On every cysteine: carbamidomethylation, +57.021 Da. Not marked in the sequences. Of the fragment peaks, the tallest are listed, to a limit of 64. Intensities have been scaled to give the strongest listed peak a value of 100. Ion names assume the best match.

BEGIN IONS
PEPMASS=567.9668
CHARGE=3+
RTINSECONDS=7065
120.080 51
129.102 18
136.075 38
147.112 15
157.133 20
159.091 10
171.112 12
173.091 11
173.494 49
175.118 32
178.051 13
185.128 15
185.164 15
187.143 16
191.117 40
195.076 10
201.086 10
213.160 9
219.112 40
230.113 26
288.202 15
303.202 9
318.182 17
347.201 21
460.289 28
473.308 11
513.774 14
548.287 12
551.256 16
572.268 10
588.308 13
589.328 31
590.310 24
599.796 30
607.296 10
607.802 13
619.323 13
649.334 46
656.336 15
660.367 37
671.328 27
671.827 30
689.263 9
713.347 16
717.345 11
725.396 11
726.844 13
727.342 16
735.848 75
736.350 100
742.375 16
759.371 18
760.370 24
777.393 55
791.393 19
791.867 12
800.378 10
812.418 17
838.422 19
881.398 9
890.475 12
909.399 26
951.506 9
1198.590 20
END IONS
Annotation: 175.118 (y1); 288.202 (y2); 548.287 (y4); 649.334 (y5); 777.393 (y6); 890.475 (y7); 213.160 (b2); 713.347 (b6); 812.418 (b7); 760.370 (y6-NH3); 185.164 (a2)
Top candidate: IVEQENVIQTMELR
Estimated confidence: firm, 99%
Alternatives: none in contention
PTMs: none
Formula: C72H124N20O25S
Calculated mass: 1700.8767 Da
Precursor error: +1.1 ppm
Matched intensity: 18%
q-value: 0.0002
Protein match: Sorting nexin-8 (Snx8, Q8CFD4)
Position in protein: 370-383
Species: Mus musculus
Order not fixed by the main ion series: I1-V2, E3-N6, M11-E12

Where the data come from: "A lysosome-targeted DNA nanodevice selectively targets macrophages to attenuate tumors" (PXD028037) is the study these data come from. The sample originates from Mus musculus. Enzyme: trypsin. Instrument and fragmentation method: Orbitrap Fusion Lumos, HCD.